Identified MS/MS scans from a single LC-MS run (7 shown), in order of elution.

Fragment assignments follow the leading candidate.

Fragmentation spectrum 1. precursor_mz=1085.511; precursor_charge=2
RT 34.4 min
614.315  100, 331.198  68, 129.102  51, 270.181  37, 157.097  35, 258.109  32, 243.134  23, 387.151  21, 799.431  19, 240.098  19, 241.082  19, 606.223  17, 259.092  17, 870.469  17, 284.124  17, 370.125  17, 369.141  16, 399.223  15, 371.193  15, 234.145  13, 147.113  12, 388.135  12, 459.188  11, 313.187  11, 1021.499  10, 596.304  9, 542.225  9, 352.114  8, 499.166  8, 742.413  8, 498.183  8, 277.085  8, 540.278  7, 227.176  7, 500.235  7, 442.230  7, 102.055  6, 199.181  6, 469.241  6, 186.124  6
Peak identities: 147.113 y(1) +K, 234.145 y(2) +S, 331.198 y(3) +P, 614.315 y(6) +PGE, 742.413 y(7) +K, 799.431 y(8) +G, 870.469 y(9) +A, 157.097 b(1) +(carb)-I, 270.181 b(2) +L, 399.223 b(3) +E, 313.187 y(3)-H2O, 442.230 y(4)-H2O, 500.235 y(5)-NH3, 596.304 y(6)-H2O, 129.102 a(1), 186.124 int(GK), 240.098 int(EQ-H2O), 241.082 int(EE-H2O), 243.134 int(LE), 258.109 int(EQ), 259.092 int(EE), 284.124 int(PGE), 369.141 int(EQE-H2O), 370.125 int(EEE-H2O), 371.193 int(LEQ), 387.151 int(EQE), 388.135 int(EEE), 102.055 immonium E
Putative peptide: (carb)-ILEQEEEEEQAGKPGEPSK
ID confidence: 99%
Other candidates: n/a
Share of listed intensity explained: 85% | Observed mass: 2169.007 Da

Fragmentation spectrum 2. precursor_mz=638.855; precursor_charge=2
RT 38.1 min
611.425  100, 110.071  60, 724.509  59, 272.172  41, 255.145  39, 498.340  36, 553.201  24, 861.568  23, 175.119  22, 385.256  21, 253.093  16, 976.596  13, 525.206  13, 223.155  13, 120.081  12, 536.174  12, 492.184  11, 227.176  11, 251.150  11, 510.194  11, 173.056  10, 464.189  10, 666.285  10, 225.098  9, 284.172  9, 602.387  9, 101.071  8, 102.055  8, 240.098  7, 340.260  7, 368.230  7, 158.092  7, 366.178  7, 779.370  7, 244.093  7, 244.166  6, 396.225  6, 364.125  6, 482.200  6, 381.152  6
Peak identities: 175.119 y(1) +R, 272.172 y(2) +P, 385.256 y(3) +I, 498.340 y(4) +I, 611.425 y(5) +I, 724.509 y(6) +I, 861.568 y(7) +H, 976.596 y(8) +D, 173.056 b(1) +(carb)-E, 553.201 b(4) +QDH, 666.285 b(5) +I, 779.370 b(6) +I, 158.092 y(1)-NH3, 255.145 y(2)-NH3, 368.230 y(3)-NH3, 536.174 b(4)-NH3, 525.206 a(4), 223.155 int(HI-CO), 225.098 int(DH-CO), 227.176 int(II), 244.093 int(QD), 251.150 int(HI), 253.093 int(DH), 340.260 int(III), 366.178 int(DHI), 381.152 int(QDH), 101.071 immonium Q, 102.055 immonium E, 110.071 immonium H
Putative peptide: (carb)-EQDHIIIIPR
ID confidence: 99%
Other candidates: n/a
Share of listed intensity explained: 87% | Observed mass: 1275.695 Da

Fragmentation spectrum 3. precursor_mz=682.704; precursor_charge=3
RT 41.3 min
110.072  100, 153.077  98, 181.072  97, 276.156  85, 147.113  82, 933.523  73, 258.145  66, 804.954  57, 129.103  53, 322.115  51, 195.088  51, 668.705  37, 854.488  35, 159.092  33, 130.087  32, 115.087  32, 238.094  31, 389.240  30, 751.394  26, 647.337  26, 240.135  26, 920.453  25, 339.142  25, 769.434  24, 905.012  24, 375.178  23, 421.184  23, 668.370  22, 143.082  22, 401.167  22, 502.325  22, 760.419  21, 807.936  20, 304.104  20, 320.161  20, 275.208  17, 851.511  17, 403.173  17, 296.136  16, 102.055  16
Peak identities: 147.113 y(1) +K, 276.156 y(2) +E, 389.240 y(3) +I, 502.325 y(4) +L, 769.434 y(13)++, 804.954 y(14)++ +A, 854.488 y(15)++ +V, 905.012 y(16)++ +T, 933.523 y(17)++ +G, 181.072 b(1) +(carb)-H, 238.094 b(2) +G, 339.142 b(3) +T, 129.103 y(1)-H2O, 130.087 y(1)-NH3, 258.145 y(2)-H2O, 153.077 a(1), 102.055 immonium E, 110.072 immonium H
Putative peptide: (carb)-HGTVASRPPVQIEELIEK
ID confidence: 99%
Other candidates: n/a
Share of listed intensity explained: 63% | Observed mass: 2045.090 Da

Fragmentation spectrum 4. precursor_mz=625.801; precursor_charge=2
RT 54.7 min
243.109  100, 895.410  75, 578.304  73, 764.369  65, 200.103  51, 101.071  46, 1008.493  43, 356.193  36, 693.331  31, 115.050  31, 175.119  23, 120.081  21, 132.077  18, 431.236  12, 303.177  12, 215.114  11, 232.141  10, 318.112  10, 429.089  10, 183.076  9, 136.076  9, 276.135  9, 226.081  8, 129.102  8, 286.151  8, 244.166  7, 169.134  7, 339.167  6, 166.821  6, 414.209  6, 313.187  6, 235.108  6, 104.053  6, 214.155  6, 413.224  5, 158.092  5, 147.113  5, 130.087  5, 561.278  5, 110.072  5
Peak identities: 175.119 y(1) +R, 232.141 y(2) +G, 303.177 y(3) +A, 431.236 y(4) +Q, 578.304 y(5) +F, 693.331 y(6) +D, 764.369 y(7) +A, 895.410 y(8) +M, 1008.493 y(9) +L, 115.050 b(1) +(carb)-A, 243.109 b(2) +Q, 356.193 b(3) +L, 158.092 y(1)-NH3, 286.151 y(3)-NH3, 413.224 y(4)-H2O, 414.209 y(4)-NH3, 561.278 y(5)-NH3, 226.081 b(2)-NH3, 339.167 b(3)-NH3, 215.114 a(2), 200.103 int(QA), 276.135 int(FQ), 318.112 int(MAD), 101.071 immonium Q, 104.053 immonium M, 120.081 immonium F
Putative peptide: (carb)-AQLMADFQAGR
ID confidence: 99%
Other candidates: n/a
Share of listed intensity explained: 87% | Observed mass: 1249.587 Da

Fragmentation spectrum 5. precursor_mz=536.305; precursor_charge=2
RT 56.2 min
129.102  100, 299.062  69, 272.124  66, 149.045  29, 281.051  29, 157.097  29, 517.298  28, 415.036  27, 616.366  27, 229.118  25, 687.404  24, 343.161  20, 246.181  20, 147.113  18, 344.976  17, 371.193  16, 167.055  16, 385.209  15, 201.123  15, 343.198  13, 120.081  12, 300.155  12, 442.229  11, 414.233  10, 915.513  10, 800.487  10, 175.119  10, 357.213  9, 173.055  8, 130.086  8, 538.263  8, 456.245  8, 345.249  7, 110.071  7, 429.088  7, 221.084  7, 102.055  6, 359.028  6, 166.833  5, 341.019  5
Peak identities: 147.113 y(1) +K, 246.181 y(2) +V, 345.249 y(3) +V, 517.298 y(5) +GD, 616.366 y(6) +V, 687.404 y(7) +A, 800.487 y(8) +L, 915.513 y(9) +D, 157.097 b(1) +(carb)-I, 272.124 b(2) +D, 385.209 b(3) +L, 456.245 b(4) +A, 130.086 y(1)-NH3, 129.102 a(1), 357.213 a(3), 173.055 int(GD), 201.123 int(DL-CO), 229.118 int(DL), 300.155 int(DLA), 343.161 int(AVGD), 371.193 int(VGDV)
Putative peptide: (carb)-IDLAVGDVVK
ID confidence: 99%
Other candidates: n/a
Share of listed intensity explained: 62% | Observed mass: 1070.595 Da

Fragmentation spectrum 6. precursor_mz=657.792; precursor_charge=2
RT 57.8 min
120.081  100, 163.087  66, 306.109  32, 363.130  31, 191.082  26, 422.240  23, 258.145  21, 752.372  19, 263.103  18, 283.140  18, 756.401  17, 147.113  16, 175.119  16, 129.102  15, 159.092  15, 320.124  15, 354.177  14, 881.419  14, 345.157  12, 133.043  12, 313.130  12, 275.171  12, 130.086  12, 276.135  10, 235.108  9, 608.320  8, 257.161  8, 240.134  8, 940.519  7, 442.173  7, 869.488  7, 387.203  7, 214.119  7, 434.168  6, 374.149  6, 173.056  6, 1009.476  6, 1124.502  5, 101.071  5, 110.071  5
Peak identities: 147.113 y(1) +K, 275.171 y(2) +Q, 422.240 y(3) +F, 608.320 y(4) +W, 752.372 y(6) +GS, 881.419 y(7) +E, 1009.476 y(9) +GA, 1124.502 y(10) +D, 191.082 b(1) +(carb)-F, 306.109 b(2) +D, 363.130 b(3) +G, 434.168 b(4) +A, 129.102 y(1)-H2O, 130.086 y(1)-NH3, 257.161 y(2)-H2O, 258.145 y(2)-NH3, 163.087 a(1), 173.056 int(DG), 276.135 int(FQ), 101.071 immonium Q, 120.081 immonium F, 159.092 immonium W
Putative peptide: (carb)-FDGAEGSWFQK
ID confidence: 99%
Other candidates: n/a
Share of listed intensity explained: 70% | Observed mass: 1313.569 Da

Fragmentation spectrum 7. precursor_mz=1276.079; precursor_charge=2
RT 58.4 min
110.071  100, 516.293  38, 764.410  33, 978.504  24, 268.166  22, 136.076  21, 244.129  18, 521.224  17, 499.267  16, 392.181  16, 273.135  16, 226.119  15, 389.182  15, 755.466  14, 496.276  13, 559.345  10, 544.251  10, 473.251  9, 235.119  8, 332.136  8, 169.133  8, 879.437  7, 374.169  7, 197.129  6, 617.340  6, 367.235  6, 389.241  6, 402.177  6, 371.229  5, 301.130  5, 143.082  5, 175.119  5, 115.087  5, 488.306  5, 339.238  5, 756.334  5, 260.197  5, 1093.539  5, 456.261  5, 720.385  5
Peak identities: 175.119 y(1) +R, 516.293 y(4) +PPF, 617.340 y(5) +T, 764.410 y(6) +F, 879.437 y(7) +D, 978.504 y(8) +V, 1093.539 y(9) +D, 143.082 b(1) +(carb)-V, 244.129 b(2) +T, 544.251 b(4) +YH, 756.334 b(6) +PD, 499.267 y(4)-NH3, 226.119 b(2)-H2O, 389.182 b(3)-H2O, 115.087 a(1), 235.119 int(HP), 273.135 int(YH-CO), 301.130 int(YH), 402.177 int(TYH), 110.071 immonium H, 136.076 immonium Y
Putative peptide: (carb)-VTYHPDGPEGQAYDVDFTPPFR
ID confidence: 99%
Other candidates: n/a
Share of listed intensity explained: 68% | Observed mass: 2550.143 Da

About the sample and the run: Biological source: Homo sapiens. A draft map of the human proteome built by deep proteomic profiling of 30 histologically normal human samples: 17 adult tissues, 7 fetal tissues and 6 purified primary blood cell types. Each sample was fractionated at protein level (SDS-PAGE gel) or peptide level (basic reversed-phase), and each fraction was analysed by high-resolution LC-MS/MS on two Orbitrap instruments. Sample conditions: clinical group: histologically normal; time: adult; material: CD4+ T cells; extract: basic reversed-phase peptide fractionation; method: basic reversed-phase fractionation, LTQ Orbitrap Velos; fraction: 07. Proteolysis was carried out with trypsin. Fragmentation was done with HCD.